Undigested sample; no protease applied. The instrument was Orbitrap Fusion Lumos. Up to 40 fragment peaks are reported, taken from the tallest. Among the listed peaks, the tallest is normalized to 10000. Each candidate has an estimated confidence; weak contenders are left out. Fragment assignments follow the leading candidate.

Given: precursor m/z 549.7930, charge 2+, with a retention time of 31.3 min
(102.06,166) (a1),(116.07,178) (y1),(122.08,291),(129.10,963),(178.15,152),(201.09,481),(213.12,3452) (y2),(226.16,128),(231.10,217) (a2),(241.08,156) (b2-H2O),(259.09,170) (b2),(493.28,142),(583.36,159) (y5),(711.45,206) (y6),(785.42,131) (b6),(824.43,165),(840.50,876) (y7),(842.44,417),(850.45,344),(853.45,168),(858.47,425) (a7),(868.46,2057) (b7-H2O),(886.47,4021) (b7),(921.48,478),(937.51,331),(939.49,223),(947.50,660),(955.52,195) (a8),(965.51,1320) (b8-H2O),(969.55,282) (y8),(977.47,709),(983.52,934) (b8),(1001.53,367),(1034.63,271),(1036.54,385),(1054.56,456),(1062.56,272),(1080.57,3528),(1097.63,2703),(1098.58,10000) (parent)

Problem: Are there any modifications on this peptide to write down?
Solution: No reportable modification.

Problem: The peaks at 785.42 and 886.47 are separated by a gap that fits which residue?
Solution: The interval measures 101.05 and matches threonine (T), residue mass 101.05.

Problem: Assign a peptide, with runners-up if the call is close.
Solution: EEEKRLTPP
ID confidence: 99%

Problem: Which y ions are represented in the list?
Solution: y1, y2, y5, y6, y7 and y8.

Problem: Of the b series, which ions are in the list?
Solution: b2, b6, b7 and b8.

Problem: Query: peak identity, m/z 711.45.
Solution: Assignment for m/z 711.45: y6, i.e. the last 6 residues (KRLTPP), charge 1+.

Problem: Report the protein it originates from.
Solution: Sulfhydryl oxidase 2 (QSOX2, Q6ZRP7), residues 589 to 597.